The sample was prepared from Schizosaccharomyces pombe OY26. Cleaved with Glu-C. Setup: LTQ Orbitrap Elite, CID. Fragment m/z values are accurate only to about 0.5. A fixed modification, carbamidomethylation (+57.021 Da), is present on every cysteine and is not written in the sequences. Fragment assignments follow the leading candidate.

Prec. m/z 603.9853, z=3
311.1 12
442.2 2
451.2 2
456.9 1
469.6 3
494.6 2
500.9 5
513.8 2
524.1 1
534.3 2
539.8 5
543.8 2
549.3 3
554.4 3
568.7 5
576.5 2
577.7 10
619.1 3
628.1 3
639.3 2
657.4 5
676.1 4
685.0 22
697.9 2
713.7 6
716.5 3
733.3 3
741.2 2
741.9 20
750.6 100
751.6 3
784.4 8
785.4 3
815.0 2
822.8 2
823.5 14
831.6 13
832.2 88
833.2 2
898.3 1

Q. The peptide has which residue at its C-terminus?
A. Glutamate (E).

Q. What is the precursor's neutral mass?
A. 1808.934 Da, from (m/z − 1.00728) × 3.

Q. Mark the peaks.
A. 311.1 is y2+, 657.4 is y5+, 784.4 is b8+, 577.7 is b11++, 628.1 is b12++, 685.0 is b13++, 750.6 is b14++, 832.2 is b15++, 676.1 is b13-H2O++, 741.9 is b14-H2O++ or b14-NH3++

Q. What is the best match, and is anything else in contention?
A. KGVSDLLAKIQTNMYE
Posterior probability: 99%
Could also be: none

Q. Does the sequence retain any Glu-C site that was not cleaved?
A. Missed sites: 0.

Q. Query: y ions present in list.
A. y2 and y5.